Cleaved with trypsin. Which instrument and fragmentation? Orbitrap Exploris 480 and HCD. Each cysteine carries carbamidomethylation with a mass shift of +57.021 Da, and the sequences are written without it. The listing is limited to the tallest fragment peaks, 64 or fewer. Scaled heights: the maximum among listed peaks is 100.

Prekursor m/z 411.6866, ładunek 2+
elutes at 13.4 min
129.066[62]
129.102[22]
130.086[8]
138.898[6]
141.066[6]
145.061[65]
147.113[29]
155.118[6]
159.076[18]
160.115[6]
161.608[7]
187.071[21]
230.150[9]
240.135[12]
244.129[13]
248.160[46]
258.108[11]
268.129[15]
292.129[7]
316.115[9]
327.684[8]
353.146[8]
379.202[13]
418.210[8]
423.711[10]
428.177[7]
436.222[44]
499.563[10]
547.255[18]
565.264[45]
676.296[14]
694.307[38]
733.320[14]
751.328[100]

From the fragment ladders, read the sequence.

From precursor m/z 411.6866 and charge 2+, the neutral mass comes to 821.359 Da.

y-ion series, C-terminus onward, starting at 19.018 (water plus a proton):
y1 147.113: +128.095 = K
y2 248.160: +101.047 = T
y3 379.202: +131.042 = M
y4 436.222: +57.020 = G
y5 565.264: +129.042 = E
y6 694.307: +129.043 = E
y7 751.328: +57.021 = G
End of the y ladder to MH+: 71.04 = A

Series: b; read from: N-terminus; start: a proton (1.007):
b? 129.066: +128.059 = possibly Q, or A + G
b? 258.108: +129.042 = E

matched_peptide = AGEEGMTK; calculated_mass = 821.359 Da.

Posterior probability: 99%
Peak assignments: 129.066 b2, 129.102 y1-18, 130.086 y1-17, 147.113 y1, 159.076 GE-28 internal, 187.071 GE internal, 230.150 y2-18, 248.160 y2, 258.108 b3, 316.115 GEE internal, 379.202 y3, 418.210 y4-18, 436.222 y4, 547.255 y5-18, 565.264 y5, 676.296 y6-18, 694.307 y6, 733.320 y7-18, 751.328 y7